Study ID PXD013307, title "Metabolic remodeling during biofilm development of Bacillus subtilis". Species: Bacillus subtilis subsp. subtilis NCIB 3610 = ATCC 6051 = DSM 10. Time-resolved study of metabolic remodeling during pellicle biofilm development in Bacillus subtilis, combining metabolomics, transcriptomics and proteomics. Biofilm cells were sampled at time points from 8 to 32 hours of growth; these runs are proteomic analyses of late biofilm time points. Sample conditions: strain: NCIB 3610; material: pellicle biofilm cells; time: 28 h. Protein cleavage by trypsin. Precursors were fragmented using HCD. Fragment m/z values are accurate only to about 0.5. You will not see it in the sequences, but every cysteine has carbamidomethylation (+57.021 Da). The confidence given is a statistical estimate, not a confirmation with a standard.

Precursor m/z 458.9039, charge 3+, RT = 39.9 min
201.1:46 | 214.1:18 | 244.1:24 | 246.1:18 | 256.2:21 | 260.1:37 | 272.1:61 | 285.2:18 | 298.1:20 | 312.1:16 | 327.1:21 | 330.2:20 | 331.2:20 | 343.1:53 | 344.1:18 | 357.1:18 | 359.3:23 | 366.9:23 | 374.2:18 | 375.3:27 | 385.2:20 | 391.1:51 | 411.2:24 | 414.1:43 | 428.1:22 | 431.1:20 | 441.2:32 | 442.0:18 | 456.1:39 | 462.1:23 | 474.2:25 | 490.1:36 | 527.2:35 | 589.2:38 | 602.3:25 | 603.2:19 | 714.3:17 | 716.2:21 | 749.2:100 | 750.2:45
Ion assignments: 260.1 [y2]; 359.3 [y3]; 474.2 [y4]; 589.2 [y5]; 749.2 [y6]; 375.3 [y6(2+)]; 201.1 [b2]; 272.1 [b3]; 385.2 [b4]; 456.1 [b5]; 527.2 [b6]; 244.1 [a3]; 750.2 [y6 13C]
Hits:
* AEAIAAVCDDVLK [0.99]
Modifications: only the fixed ones | Chemical formula: C58H99N15O21S | Monoisotopic mass: 1373.6861 Da | Mass error: +2.8 ppm | Share of listed intensity explained: 44% | From protein: Fumarate hydratase class II (fumC, P07343) | Position in protein: 69-81 | Measured neutral mass: 1373.690 Da